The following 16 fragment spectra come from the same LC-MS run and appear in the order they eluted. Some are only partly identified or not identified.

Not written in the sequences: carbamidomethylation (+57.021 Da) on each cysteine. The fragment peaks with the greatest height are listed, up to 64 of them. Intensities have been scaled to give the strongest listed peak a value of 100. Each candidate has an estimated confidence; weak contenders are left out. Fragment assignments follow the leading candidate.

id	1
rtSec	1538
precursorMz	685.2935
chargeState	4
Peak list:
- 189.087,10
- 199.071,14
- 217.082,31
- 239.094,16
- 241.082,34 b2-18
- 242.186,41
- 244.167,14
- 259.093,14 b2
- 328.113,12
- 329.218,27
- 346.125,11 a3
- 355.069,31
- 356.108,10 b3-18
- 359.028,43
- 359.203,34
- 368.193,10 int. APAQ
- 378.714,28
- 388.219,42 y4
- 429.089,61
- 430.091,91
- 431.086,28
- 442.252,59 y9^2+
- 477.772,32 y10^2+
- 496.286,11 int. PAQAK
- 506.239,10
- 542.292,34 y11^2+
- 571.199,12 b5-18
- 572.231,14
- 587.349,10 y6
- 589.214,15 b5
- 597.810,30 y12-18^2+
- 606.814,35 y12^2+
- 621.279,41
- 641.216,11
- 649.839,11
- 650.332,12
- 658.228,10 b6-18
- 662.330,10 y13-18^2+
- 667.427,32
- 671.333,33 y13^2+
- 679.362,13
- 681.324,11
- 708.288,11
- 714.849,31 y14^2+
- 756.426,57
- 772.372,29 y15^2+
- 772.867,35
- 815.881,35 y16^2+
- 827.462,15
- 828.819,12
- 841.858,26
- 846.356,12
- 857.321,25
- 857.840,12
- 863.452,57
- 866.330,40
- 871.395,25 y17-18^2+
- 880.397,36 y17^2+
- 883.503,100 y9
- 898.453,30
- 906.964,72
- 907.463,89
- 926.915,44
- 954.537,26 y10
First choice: EEDSQSSSEESDSEEEAPAQAKPSGK (99%)
Modifications: none

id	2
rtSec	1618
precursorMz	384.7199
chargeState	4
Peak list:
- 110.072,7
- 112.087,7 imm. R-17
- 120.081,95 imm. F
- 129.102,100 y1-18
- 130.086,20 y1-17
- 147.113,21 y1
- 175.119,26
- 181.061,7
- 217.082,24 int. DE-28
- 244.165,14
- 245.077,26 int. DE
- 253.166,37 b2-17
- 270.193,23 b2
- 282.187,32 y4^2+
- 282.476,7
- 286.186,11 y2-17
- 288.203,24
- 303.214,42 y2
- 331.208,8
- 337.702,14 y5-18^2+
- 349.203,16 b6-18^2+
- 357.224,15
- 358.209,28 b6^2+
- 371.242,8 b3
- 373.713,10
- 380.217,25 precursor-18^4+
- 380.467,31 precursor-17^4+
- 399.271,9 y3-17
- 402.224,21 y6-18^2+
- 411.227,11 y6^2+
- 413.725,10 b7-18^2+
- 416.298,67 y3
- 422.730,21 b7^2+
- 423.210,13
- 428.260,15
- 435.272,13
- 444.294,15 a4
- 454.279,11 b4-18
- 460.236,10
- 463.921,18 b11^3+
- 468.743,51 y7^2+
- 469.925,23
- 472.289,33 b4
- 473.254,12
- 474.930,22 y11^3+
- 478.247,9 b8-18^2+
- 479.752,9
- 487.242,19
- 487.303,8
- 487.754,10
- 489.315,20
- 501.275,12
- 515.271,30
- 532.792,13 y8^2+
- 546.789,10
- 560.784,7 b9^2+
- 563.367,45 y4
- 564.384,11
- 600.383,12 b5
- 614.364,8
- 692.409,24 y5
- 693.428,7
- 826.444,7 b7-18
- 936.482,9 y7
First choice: IRTTKDEEFIRK (99%)
Modifications: none

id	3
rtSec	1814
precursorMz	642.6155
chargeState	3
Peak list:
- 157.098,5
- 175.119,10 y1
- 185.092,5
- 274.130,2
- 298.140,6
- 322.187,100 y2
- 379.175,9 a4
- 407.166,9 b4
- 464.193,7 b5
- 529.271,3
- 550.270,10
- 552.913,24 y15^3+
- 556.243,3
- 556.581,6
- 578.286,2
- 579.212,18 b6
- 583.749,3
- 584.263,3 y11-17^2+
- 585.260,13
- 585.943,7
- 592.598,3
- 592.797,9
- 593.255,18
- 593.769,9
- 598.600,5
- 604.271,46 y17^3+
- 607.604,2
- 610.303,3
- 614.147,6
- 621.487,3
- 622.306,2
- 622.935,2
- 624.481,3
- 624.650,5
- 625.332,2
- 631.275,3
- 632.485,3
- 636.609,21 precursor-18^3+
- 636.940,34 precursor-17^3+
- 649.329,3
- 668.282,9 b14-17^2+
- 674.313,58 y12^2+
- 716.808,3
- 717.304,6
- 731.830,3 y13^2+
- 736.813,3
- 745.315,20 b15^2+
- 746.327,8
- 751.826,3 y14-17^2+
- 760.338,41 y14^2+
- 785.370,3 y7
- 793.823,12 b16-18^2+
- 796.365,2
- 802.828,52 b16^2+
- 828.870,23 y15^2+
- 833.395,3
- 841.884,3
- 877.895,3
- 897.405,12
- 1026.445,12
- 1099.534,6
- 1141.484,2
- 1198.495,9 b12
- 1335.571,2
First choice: DGPHGDYRGGEGPGHDFR (99%)
Modifications: none

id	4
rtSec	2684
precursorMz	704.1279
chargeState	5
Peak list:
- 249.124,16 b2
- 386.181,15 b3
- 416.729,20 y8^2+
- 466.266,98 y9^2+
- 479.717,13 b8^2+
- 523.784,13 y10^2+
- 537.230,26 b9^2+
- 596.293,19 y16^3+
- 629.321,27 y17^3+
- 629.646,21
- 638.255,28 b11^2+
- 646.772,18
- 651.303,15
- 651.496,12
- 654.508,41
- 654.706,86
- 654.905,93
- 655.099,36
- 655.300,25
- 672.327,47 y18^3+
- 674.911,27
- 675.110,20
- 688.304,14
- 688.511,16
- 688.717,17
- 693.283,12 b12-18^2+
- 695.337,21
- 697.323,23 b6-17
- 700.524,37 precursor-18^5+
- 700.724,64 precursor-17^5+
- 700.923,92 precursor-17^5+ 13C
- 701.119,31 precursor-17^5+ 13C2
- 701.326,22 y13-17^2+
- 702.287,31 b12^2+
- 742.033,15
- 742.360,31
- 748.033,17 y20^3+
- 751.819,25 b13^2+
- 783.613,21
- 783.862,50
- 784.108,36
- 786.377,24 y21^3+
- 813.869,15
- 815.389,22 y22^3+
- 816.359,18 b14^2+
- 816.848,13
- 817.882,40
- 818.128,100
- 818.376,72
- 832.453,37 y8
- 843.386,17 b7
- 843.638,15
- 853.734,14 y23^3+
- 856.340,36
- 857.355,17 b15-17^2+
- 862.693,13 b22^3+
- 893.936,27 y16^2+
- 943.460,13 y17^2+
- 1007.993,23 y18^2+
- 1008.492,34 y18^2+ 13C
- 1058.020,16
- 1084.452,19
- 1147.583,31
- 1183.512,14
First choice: FTHAKEEDDSDQVEVPRDQEN[+0.9840]DVGDKQSAVK (60%); FTHAKEEDDSDQVEVPRDQ[+0.9840]ENDVGDKQSAVK (25%)
The site of the modification is ambiguous.

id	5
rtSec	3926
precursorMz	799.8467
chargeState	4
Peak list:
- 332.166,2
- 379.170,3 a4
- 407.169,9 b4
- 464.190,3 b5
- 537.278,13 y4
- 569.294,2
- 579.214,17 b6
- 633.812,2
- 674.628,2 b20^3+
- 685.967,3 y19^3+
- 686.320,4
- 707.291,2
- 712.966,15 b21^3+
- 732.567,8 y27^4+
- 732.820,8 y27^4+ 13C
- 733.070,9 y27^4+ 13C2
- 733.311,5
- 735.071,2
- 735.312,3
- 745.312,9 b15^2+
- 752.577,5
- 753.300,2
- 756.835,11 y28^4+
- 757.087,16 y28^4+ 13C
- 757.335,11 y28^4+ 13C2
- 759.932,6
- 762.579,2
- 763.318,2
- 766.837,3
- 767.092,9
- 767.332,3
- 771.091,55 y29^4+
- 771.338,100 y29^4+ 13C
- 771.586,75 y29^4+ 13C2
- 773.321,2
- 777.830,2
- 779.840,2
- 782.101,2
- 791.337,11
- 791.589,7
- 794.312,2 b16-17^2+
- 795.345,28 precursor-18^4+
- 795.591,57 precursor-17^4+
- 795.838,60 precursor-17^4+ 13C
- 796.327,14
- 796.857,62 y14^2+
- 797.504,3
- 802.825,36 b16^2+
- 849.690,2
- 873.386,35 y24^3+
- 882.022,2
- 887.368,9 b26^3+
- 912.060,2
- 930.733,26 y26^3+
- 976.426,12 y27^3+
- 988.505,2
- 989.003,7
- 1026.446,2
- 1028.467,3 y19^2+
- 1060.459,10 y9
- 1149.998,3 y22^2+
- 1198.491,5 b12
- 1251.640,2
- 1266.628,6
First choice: DGPHGDYRGGEGPGHDFRGGDFSSSDFQSR (90%)
Modifications: none

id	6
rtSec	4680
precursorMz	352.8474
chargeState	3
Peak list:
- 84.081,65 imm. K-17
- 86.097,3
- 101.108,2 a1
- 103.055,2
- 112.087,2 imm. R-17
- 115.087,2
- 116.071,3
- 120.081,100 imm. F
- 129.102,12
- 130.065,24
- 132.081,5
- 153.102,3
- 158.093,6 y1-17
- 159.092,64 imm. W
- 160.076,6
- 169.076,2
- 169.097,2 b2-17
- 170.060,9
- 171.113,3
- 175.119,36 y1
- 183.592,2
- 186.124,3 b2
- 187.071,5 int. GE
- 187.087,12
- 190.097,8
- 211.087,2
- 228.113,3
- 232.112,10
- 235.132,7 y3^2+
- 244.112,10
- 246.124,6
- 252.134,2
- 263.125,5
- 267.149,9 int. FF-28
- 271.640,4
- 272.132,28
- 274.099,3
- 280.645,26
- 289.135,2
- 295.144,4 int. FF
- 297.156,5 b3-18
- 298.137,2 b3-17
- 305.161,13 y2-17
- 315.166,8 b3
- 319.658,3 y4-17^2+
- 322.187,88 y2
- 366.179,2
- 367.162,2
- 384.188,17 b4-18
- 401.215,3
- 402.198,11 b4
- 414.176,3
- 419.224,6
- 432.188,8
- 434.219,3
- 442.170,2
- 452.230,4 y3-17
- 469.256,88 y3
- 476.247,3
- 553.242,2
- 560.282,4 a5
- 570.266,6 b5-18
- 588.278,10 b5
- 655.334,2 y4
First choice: KGESWFFR (99%)
Modifications: none

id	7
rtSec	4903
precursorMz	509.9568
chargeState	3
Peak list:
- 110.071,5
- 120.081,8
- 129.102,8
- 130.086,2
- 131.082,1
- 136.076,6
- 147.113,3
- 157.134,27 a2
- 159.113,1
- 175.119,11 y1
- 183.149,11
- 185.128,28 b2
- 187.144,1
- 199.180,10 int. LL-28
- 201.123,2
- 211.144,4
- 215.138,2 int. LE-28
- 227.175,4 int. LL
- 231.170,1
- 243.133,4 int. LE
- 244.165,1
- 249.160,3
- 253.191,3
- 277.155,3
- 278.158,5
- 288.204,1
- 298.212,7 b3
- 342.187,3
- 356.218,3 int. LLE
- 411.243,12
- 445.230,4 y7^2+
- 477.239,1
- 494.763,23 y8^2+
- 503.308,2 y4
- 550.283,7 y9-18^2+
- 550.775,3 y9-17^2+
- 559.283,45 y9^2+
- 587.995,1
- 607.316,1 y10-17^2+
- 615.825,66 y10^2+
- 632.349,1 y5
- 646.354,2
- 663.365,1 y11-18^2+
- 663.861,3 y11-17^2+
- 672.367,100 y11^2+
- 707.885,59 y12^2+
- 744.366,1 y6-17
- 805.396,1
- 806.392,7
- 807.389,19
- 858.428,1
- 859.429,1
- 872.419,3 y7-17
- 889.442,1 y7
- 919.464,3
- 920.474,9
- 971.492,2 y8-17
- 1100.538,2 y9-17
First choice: LALLEVQEETARR (99%)
Modifications: none

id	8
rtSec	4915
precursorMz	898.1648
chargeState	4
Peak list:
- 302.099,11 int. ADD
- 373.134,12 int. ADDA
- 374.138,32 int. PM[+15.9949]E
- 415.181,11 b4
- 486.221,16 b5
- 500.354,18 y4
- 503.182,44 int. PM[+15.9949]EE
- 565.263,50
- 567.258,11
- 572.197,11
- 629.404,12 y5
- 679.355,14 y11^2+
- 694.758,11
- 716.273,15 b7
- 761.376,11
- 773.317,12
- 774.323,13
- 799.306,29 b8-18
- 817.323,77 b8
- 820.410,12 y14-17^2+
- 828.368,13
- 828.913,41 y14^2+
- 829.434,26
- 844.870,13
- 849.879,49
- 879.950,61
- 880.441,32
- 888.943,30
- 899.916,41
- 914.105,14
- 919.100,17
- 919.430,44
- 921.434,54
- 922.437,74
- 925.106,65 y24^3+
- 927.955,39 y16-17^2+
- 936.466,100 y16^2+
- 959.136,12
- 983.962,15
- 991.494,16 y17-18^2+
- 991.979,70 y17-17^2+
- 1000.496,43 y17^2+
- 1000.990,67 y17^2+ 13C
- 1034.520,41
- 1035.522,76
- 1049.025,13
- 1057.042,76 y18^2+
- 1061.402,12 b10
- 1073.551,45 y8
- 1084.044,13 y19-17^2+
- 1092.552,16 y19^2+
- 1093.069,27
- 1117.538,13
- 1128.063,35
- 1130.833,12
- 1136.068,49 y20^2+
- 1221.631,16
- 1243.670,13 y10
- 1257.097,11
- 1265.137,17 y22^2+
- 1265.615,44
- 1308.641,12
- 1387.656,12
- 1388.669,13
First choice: LADDADDTPM[+15.9949]EESALQNTNNANGIWEEEPKKK (99%)
Modifications: oxidation on M10

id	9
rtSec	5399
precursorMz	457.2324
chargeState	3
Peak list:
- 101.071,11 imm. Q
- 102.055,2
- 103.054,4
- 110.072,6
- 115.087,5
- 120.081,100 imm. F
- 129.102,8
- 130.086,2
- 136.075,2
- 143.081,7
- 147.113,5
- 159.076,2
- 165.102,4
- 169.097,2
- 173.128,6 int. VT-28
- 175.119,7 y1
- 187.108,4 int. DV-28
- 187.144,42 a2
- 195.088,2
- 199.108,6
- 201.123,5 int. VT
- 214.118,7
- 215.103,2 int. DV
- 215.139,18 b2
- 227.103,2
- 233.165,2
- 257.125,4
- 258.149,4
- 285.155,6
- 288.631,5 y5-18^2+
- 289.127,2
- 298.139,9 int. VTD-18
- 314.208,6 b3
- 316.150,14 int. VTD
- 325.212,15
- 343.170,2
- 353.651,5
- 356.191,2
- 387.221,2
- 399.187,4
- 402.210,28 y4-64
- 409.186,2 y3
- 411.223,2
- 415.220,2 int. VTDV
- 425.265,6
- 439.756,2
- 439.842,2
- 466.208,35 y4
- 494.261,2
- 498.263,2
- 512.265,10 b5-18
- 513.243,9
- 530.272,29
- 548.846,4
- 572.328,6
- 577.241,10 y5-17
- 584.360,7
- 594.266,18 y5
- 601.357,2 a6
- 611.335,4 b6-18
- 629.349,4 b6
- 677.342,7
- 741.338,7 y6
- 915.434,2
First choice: TIVTDVFQGSM[+15.9949]R (99%)
Modifications: oxidation on M11

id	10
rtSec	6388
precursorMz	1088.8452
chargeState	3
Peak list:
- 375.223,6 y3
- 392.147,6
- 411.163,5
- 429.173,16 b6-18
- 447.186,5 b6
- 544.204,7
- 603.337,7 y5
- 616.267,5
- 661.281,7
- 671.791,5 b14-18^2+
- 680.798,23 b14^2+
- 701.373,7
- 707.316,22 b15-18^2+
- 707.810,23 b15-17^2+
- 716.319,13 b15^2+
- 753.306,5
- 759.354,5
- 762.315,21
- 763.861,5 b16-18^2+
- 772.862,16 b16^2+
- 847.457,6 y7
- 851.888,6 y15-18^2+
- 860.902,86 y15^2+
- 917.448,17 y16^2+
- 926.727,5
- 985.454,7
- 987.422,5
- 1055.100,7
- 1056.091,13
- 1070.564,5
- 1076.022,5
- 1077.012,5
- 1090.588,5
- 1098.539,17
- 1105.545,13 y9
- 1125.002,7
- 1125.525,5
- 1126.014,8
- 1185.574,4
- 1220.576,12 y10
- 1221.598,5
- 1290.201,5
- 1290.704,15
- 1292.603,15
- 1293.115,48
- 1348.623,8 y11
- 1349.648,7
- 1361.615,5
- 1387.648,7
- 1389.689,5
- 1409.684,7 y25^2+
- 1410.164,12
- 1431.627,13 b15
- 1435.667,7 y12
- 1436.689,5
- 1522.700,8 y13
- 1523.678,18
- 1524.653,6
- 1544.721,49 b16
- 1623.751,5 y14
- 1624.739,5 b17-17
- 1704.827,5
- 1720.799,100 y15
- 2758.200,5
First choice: SGAGSSPETKEQNSALPTSSQDEELMEVVEK (90%)
Modifications: none

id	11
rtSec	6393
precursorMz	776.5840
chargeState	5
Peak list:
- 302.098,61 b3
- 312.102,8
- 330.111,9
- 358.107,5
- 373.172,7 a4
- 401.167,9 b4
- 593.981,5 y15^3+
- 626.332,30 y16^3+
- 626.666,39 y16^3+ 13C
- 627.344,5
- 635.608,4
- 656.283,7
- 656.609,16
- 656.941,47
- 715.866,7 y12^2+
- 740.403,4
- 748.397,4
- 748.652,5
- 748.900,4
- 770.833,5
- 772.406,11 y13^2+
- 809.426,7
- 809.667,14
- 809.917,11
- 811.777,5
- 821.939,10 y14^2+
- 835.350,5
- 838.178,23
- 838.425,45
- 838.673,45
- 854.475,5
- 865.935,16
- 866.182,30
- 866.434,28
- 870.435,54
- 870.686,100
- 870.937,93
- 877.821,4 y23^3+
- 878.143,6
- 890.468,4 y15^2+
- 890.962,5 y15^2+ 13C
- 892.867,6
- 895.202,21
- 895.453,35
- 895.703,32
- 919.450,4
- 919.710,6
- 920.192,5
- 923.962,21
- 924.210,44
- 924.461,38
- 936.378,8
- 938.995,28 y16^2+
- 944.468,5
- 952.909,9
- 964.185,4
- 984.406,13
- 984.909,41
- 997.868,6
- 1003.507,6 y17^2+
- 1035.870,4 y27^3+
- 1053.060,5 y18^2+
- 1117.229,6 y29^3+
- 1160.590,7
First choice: DADVEDEDTEEAKTLIVEPHVIPNRGPYPYNQPK (90%)
Modifications: none

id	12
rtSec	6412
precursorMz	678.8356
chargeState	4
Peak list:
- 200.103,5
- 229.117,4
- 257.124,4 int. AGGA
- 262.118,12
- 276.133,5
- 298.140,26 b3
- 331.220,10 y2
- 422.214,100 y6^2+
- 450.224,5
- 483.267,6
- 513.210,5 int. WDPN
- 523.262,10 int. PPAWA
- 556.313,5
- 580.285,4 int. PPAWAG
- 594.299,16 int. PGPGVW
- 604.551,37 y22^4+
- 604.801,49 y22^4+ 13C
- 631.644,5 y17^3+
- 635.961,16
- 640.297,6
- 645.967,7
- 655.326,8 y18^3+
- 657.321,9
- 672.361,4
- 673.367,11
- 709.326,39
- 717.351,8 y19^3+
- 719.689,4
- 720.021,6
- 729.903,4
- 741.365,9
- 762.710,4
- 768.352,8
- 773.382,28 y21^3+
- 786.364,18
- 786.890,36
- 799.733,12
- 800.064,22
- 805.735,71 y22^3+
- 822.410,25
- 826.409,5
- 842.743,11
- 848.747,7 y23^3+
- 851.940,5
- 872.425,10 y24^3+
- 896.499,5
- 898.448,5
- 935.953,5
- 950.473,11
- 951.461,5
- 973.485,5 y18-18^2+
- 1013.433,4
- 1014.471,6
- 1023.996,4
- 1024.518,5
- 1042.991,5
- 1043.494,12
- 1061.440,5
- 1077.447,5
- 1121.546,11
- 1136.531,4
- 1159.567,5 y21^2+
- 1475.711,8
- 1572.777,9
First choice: PAEPPAWAGGARPGPGVWDPNWDRR (85%); FNFQQTNEDELSFSKGDVIHVTR picked at isotope +1 (5%)
More than one sequence is compatible with the scan.
Modifications: none

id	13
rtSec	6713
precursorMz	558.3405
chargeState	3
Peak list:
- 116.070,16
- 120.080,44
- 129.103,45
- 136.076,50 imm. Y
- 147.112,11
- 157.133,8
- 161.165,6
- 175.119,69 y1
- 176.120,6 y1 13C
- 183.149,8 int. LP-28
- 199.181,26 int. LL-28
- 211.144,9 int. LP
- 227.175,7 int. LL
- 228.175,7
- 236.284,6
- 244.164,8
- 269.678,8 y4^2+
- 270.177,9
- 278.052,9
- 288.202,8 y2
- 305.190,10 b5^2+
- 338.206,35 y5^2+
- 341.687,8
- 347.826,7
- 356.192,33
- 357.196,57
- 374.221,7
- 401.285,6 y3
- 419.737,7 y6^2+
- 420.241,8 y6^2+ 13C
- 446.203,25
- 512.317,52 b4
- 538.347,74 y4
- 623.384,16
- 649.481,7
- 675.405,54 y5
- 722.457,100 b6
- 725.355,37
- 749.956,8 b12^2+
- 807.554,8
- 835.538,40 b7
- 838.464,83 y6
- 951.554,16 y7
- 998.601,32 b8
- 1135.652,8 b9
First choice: RELLPLIYHHLLR (99%)
Modifications: none

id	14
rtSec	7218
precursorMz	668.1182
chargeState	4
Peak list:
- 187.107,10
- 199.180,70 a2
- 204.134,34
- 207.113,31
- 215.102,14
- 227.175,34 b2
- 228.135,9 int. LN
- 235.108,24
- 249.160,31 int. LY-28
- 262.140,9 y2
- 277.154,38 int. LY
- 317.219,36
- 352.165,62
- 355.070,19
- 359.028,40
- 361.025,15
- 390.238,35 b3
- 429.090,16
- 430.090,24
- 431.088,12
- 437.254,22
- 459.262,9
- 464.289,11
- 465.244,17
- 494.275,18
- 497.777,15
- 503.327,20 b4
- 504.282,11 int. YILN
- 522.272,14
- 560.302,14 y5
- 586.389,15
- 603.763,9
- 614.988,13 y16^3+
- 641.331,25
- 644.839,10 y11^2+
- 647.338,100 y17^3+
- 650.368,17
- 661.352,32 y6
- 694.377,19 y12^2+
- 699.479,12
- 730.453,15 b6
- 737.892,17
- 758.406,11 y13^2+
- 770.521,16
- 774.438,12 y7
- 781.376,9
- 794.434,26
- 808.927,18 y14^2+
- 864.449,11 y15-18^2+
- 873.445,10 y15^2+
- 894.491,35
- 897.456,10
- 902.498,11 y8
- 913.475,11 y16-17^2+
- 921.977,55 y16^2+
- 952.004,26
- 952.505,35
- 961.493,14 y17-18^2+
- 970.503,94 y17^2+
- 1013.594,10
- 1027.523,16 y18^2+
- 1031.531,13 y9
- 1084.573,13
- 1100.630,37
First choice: LLYILNPPETQVEKEQITGQIDK (99%)
Modifications: none

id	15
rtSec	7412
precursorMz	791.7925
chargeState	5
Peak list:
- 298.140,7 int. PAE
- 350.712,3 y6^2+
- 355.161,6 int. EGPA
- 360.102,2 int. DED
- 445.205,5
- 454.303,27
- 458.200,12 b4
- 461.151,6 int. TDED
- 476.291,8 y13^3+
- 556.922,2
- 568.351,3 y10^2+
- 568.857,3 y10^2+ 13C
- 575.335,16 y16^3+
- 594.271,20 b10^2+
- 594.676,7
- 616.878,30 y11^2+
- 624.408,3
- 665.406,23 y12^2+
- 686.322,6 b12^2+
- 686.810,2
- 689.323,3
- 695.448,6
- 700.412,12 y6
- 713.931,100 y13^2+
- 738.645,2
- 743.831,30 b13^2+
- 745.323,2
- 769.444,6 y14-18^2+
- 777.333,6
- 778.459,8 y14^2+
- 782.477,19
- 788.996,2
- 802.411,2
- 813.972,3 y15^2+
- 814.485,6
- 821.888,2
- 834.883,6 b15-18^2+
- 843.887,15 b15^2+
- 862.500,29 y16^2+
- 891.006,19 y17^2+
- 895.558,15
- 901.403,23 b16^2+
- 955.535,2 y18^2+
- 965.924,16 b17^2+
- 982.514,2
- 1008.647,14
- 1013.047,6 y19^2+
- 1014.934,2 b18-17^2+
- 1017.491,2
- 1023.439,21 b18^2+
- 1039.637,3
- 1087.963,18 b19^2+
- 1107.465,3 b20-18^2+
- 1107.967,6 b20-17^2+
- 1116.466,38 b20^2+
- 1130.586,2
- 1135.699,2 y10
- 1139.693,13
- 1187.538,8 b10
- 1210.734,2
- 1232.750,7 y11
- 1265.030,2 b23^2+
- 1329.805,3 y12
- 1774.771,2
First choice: RADDFPVRDDPSDVTDEDEGPAEPPPPPKLPLPAFR (90%)
Modifications: none
Likely also present: ASTNAMLISAGLPPLK, 2+, precursor 792.45. Ions: b5 445.205, y4 454.303, y6 624.408, y7 695.448, y8 782.477, b8 802.411, y9 895.558, y10 1008.647, b12 1130.586, y11 1139.693

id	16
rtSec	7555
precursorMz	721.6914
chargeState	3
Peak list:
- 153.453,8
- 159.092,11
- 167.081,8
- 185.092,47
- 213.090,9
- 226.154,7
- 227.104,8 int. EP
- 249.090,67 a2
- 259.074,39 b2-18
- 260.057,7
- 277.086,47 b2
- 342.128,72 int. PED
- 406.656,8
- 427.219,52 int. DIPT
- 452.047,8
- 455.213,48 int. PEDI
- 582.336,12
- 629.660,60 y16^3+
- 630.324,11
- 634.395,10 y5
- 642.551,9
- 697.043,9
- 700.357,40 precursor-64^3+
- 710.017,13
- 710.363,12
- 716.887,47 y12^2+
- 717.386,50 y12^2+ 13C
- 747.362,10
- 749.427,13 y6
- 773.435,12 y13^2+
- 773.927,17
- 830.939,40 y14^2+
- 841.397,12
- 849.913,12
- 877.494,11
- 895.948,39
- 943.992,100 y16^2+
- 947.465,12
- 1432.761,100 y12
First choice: M[+15.9949]EPEDIPTDELKDFNIIK (90%)
Modifications: oxidation on M1

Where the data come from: Derived from Homo sapiens. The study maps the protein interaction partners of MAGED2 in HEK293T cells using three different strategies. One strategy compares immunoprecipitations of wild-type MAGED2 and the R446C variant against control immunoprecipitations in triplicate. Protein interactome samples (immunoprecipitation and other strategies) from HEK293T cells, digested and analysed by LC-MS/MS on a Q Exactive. Recorded for this sample: strain: HEK293T; material: cells. Protease used: trypsin. How were the ions fragmented? By HCD.